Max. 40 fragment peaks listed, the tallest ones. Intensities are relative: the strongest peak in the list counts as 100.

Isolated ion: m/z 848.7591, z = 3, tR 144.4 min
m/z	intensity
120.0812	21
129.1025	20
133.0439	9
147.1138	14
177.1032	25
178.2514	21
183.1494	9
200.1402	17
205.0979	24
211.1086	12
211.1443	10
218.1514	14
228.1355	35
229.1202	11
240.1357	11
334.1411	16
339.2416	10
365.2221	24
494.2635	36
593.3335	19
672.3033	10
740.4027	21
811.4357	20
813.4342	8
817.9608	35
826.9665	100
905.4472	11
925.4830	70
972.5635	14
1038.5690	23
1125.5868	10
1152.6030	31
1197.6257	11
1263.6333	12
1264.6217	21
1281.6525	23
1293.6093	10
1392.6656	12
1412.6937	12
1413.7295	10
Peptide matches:
* VQKPISTFAC[Carbamidomethyl]MENINAFVEFAK (confidence 99%)
Mods: carbamidomethylation on C10; Matched intensity: 63%; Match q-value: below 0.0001; Taxon: Caenorhabditis elegans; Residues the ladder does not order: V1-Q2, K3-A9
Assignments: 120.0812 is F immonium | 129.1025 is y1-H2O | 133.0439 is C(cam) immonium | 147.1138 is y1 | 183.1494 is PI-CO internal | 200.1402 is a2 | 211.1086 is b2-NH3 | 211.1443 is PI internal | 218.1514 is y2 | 228.1355 is b2 | 229.1202 is VE internal | 339.2416 is KPI internal | 365.2221 is y3 | 494.2635 is y4 | 593.3335 is y5 | 740.4027 is y6 | 811.4357 is y7 | 925.4830 is y8 | 972.5635 is b9 | 1038.5690 is y9 | 1152.6030 is y10 | 1263.6333 is b11 | 1264.6217 is y11-NH3 | 1281.6525 is y11 | 1392.6656 is b12 | 1412.6937 is y12

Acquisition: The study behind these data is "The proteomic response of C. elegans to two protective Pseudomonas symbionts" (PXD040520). This one is from Caenorhabditis elegans. Conditions of this sample: material: whole body; genotype: wild type; treatment: Pseudomonas lurida MYb11; time: 12 h post L4 (young adult); medium: peptone-free medium plates. For digestion, trypsin was used. MS2 spectra: HCD, acquired on Orbitrap Fusion Lumos.